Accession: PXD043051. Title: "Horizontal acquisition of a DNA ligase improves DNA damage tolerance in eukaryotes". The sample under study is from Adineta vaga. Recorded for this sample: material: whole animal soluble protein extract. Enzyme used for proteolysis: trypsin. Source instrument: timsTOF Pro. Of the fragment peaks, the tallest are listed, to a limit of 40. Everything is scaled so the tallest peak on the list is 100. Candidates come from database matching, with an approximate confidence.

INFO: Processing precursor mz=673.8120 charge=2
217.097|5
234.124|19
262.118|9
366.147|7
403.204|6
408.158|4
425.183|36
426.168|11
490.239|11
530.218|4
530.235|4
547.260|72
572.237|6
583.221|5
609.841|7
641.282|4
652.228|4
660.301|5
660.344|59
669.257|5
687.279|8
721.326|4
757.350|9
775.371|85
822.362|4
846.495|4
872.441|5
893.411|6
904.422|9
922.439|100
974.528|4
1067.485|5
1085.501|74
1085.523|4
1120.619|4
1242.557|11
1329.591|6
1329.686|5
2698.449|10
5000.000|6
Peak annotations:
* 234.124 = a2
* 262.118 = b2
* 403.204 = y3
* 408.158 = b3-NH3
* 425.183 = b3
* 426.168 = int(YFD)
* 490.239 = y4
* 530.235 = y5-NH3
* 547.260 = y5
* 660.344 = y6
* 687.279 = b5
* 775.371 = y7
* 904.422 = y8-H2O
* 922.439 = y8
* 1067.485 = y9-H2O
* 1085.501 = y9
Ranked matches:
1. NFYFDIGSNNR (high, 99%)
Chemical formula: C60H83N17O19
Theoretical neutral mass: 1345.6051 Da
Intensity explained: 79%
Bonds covered: 7 of 10
Residues whose order the peaks leave open: N1-F2, N9-R11